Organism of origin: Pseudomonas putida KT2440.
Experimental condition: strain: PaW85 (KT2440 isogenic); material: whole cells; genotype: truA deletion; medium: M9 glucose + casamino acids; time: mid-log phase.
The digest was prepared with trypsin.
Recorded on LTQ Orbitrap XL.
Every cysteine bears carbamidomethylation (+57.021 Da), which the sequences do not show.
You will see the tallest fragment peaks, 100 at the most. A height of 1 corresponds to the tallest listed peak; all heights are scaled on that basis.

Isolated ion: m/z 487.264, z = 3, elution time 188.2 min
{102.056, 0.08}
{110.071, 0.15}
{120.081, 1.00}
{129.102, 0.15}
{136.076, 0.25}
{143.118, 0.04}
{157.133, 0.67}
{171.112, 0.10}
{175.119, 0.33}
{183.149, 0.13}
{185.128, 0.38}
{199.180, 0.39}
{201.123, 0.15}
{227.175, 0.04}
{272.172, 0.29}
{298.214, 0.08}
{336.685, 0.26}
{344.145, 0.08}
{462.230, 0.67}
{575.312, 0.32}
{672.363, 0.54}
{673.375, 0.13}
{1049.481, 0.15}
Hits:
#1 AILIDDFPIASER [confident]
Formula: C66H106N16O21 | Calculated mass: 1458.7718 Da | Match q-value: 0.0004
Fragment assignments: y_1 175.119, y_4 462.230, y_5 575.312, y_6 672.363, y_6^2 336.685, y_9 1049.481, b_2 185.128, b_3 298.214, a_2 157.133, int(IL-28) 199.180, int(IL) 227.175, int(IDD) 344.145, E immonium 102.056, F immonium 120.081